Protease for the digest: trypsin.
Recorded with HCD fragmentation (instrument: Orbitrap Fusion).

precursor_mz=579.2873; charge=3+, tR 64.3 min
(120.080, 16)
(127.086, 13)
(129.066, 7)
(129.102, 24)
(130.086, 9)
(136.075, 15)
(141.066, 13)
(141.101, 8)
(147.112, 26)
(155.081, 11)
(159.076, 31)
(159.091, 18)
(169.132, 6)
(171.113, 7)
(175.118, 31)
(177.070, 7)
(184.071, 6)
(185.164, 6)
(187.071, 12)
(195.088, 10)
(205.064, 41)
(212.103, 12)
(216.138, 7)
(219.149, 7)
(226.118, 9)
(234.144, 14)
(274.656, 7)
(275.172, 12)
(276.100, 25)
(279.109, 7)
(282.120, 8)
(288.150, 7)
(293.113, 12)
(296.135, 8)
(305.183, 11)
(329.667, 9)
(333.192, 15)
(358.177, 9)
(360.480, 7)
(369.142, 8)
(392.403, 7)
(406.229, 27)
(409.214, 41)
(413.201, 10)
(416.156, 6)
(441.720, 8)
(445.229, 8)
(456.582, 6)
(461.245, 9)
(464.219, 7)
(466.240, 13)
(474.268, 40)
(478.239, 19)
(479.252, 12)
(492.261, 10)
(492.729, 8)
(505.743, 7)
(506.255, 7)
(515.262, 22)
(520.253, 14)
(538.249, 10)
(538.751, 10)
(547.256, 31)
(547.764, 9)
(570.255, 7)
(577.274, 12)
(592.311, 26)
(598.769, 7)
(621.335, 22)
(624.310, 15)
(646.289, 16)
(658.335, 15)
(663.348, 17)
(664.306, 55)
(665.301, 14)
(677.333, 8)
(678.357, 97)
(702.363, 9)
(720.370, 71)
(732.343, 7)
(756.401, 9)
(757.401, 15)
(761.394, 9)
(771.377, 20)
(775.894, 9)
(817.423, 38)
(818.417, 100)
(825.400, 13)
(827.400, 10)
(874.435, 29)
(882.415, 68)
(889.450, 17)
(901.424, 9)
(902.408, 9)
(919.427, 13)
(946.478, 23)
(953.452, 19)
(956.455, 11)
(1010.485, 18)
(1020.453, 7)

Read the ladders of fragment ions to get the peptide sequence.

Precursor: m/z 579.2873; charge: 3+; neutral mass: 1734.840 Da.

y series, C-terminal residue first, counted from water plus a proton (19.018):
y1 147.112: +128.094 = K
y2 234.144: +87.032 = S
y3 305.183: +71.039 = A
y4 406.229: +101.046 = T
y5 592.311: +186.082 = W
y6 663.348: +71.037 = A
y7 720.370: +57.022 = G
y8 817.423: +97.053 = P
y9 874.435: +57.012 = G
End of the y ladder to MH+: 861.41 = a gap, not read here

b-ion series, N-terminus onward, starting at 1.007 (a proton):
b ion 187.071: +186.064 = tentatively W, or A + D, or E + G, order unknown
b ion 520.253: +333.182 = a gap, not read here
b ion 577.274: +57.021 = G
b ion 664.306: +87.032 = S
b ion 919.427: +255.121 = a gap, not read here

From b 664.306, y 874.435 and the neutral mass: 198.11 = tentatively P + T, order unknown

Together the steps give <gap 186.064><gap 333.182>GS<gap 198.11>GPGAWTASK, with each open stretch written as its mass.

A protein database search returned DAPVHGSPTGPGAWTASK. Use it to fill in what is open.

DA weighs 186.064, for the gap of 186.064.
PVH weighs 333.180, for the gap of 333.182.
PT weighs 198.100, for the gap of 198.11.
Whole peptide: calculated 1734.833 Da, measured 1734.840.

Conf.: very high, 99%
Explained peaks: y7 = 720.370, b7 = 664.306, y8^2+ = 409.214, y8 = 817.423, a2 = 159.076, y9 = 874.435, y4 = 406.229, y1 = 147.112, y5 = 592.311, y1-18 = 129.102, int. PVHGS = 478.239, imm W = 159.091, y6 = 663.348, b7-18 = 646.289, b5 = 520.253, y2 = 234.144, b10 = 919.427, int. GPG = 212.103, b2 = 187.071, b6 = 577.274, y3 = 305.183, a5 = 492.261, b10-18 = 901.424, y7-18 = 702.363, int. PGA = 226.118, y1-17 = 130.086, y14^2+ = 677.333, int. HGS = 282.120, y2-18 = 216.138